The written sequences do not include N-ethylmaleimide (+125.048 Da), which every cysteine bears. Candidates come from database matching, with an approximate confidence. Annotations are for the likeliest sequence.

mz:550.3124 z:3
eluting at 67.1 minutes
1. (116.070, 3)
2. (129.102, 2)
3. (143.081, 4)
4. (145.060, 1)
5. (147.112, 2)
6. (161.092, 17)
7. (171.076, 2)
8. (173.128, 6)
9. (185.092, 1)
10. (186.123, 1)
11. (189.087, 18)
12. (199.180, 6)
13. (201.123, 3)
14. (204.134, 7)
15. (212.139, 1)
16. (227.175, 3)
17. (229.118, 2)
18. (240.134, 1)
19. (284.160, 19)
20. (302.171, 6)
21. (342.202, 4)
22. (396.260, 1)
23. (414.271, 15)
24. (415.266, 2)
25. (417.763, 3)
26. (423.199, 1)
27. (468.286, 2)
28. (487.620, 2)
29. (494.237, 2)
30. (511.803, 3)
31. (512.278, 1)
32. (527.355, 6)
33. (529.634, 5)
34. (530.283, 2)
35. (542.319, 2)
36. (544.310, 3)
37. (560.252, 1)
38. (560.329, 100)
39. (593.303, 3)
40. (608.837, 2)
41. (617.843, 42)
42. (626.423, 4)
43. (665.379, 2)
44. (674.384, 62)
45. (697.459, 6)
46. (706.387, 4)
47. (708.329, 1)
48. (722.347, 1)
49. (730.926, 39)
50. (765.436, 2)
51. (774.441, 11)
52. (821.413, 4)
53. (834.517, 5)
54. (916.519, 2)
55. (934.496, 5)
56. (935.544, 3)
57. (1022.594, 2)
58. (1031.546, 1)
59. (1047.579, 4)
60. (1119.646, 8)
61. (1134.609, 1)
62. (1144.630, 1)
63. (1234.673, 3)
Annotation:
147.112	y(1) +K
204.134	y(2) +G
414.271	y(4) +PL
527.355	y(5) +L
626.423	y(6) +V
697.459	y(7) +A
834.517	y(8) +H
417.763	y(8)(2+)
468.286	y(9)(2+) +T
1022.594	y(10) +S
511.803	y(10)(2+)
1119.646	y(11) +P
560.329	y(11)(2+)
1234.673	y(12) +D
617.843	y(12)(2+)
674.384	y(13)(2+) +L
730.926	y(14)(2+) +I
487.620	y(14)(3+)
774.441	y(15)(2+) +S
189.087	b(2) +TS
302.171	b(3) +I
530.283	b(5) +LD
129.102	y(1)-H2O
186.123	y(2)-H2O
396.260	y(4)-H2O
608.837	y(12)-H2O(2+)
665.379	y(13)-H2O(2+)
765.436	y(15)-H2O(2+)
171.076	b(2)-H2O
284.160	b(3)-H2O
161.092	a(2)
544.310	p-H2O(3+)
173.128	int SI-CO
185.092	int PS
199.180	int IL-CO
201.123	int SI
227.175	int IL
229.118	int LD
342.202	int ILD
423.199	int PSTH
494.237	int PSTHA
593.303	int PSTHAV
First choice: TSILDPSTHAVLPLGK
Conf.: 0.99
Mods: none; Chemical formula: C74H125N19O23; Monoisotopic mass: 1647.9196 Da; Precursor error: -2.5 ppm; Backbone bonds with an ion: 14 of 15; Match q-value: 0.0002

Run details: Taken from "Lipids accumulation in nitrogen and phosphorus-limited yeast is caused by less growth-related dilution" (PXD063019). The study covers Yarrowia lipolytica and Rhodotorula toruloides. Digestion was done with trypsin. The method of fragmentation was HCD.